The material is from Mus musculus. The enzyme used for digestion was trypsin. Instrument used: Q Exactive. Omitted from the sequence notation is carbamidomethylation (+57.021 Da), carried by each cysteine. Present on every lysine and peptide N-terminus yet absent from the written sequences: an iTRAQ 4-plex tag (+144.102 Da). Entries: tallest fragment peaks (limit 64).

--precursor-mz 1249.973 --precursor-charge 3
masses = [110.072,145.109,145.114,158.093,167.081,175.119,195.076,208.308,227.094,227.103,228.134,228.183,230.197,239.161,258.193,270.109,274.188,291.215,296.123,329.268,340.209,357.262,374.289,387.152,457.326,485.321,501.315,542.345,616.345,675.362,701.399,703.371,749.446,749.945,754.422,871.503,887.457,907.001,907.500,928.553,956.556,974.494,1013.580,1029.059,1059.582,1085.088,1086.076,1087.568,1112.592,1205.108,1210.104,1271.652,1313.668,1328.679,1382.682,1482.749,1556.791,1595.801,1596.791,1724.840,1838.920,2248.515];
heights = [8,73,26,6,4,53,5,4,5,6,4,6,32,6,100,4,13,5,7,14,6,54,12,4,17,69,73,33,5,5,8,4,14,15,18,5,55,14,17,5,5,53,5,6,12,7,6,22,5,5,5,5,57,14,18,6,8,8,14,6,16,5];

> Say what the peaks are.
175.119 is y1 +R; 274.188 is y2 +V; 501.315 is y4 +NI; 616.345 is y5 +D; 703.371 is y6 +S; 887.457 is y8 +PS; 974.494 is y9 +S; 1087.568 is y10 +I; 1313.668 is y12 +PE; 258.193 is b1 +L; 357.262 is b2 +V; 485.321 is b3 +Q; 542.345 is b4 +G; 754.422 is b6 +PD; 749.446 is b12^2; 907.001 is b15^2 +AED; 1085.088 is b18^2 +LEN; 158.093 is y1-NH3; 1382.682 is y13-H3PO4; 1595.801 is y15-H3PO4; 1724.840 is y16-H3PO4; 230.197 is a1; 329.268 is a2; 457.326 is a3; 227.103 is internal-PE; 228.134 is internal-VQ; 270.109 is internal-GPD; 387.152 is internal-PSSD; 145.109 is whole tag; 749.945 is b12^2 iso1; 907.500 is b15^2 iso1

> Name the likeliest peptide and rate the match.
LVQGPDSTGILKAEDLENVS[Phospho]PEISPSSDNIVR - 0.99

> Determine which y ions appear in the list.
y1, y2, y4, y5, y6, y8, y9, y10 and y12.